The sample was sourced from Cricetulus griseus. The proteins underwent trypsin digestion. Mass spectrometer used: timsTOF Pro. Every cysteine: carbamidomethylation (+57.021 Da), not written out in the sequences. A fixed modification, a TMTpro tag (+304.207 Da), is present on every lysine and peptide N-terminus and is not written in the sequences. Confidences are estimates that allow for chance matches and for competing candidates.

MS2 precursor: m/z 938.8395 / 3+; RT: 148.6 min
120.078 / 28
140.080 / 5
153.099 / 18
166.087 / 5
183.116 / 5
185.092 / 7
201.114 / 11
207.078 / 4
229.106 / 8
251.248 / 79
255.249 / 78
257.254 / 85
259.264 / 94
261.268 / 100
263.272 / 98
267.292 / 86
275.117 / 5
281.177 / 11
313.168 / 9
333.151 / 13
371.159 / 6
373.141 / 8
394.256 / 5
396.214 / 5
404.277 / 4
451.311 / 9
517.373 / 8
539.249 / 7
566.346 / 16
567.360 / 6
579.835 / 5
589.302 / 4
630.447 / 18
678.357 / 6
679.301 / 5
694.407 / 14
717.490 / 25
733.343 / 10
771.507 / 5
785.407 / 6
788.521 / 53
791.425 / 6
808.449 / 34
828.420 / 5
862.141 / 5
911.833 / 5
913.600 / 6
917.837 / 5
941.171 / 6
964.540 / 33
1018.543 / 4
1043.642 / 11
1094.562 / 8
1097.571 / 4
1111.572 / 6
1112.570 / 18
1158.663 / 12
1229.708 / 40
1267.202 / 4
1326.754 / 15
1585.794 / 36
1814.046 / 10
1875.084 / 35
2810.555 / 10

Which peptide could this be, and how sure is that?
{"VIISAPSADAPMFVM[Oxidation]GVNQDK": "99%"}

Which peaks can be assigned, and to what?
120.08 F immonium, 371.16 internal PSAD, 396.21 y4-NH3++, 404.28 b1, 451.31 y1, 517.37 b2, 539.25 internal PSADAP, 566.35 y2, 630.45 b3, 694.41 y3, 717.49 b4, 788.52 b5, 791.43 y4-NH3, 808.45 y4, 964.54 y6, 1043.64 b8, 1094.56 y7-NH3, 1111.57 y7, 1158.66 b9, 1229.71 b10, 1326.75 b11, 1585.79 y11

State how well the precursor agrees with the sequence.
Against the calculated m/z of 938.8390, the error is +0.5 ppm.